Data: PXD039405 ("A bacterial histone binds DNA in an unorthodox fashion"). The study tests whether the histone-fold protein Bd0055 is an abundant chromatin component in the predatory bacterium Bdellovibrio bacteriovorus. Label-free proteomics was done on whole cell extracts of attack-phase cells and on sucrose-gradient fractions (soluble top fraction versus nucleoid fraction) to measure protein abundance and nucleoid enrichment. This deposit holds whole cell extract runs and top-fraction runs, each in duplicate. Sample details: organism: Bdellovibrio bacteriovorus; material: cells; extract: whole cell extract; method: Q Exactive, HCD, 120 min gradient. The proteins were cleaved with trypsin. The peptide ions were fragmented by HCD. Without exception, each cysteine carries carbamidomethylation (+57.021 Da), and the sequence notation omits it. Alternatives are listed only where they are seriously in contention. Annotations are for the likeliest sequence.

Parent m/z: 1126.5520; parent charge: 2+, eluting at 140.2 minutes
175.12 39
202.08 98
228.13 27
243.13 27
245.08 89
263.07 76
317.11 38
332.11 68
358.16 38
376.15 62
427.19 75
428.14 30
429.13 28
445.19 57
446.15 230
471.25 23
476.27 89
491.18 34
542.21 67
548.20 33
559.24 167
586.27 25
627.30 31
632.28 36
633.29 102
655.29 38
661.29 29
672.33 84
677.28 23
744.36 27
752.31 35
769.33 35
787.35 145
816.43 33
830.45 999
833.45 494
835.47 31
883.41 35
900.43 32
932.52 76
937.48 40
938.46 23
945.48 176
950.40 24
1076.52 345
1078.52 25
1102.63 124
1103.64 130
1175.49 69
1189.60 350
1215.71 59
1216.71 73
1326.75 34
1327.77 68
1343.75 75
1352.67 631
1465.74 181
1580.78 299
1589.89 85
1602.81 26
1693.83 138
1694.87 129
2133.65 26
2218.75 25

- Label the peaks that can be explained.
  175.12: y_1; 476.27: y_4; 830.45: y_8; 945.48: y_9; 1076.52: y_10; 1189.60: y_11; 1352.67: y_12; 1465.74: y_13; 1580.78: y_14; 202.08: b_2; 317.11: b_3; 446.15: b_4; 559.24: b_5; 672.33: b_6; 787.35: b_7; 900.43: b_8; 428.14: b_4-18; 429.13: b_4-17; 542.21: b_5-17; 655.29: b_6-17; 883.41: b_8-17; 243.13: int EL; 245.08: int DE; 332.11: int SDE; 358.16: int DEL; 471.25: int DELL

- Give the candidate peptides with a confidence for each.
  NSDELLDIYIMDPASVMVAR
How sure: 99%
Probable co-eluting peptide: M[+15.9949]DLDGIFVQIGLVPNSQFLK [z=2] - 263.07: b_2; 376.15: b_3; 491.18: b_4; 548.20: b_5; 661.29: b_6; 833.45: y_7; 932.52: y_8; 1215.71: y_11; 1589.89: y_14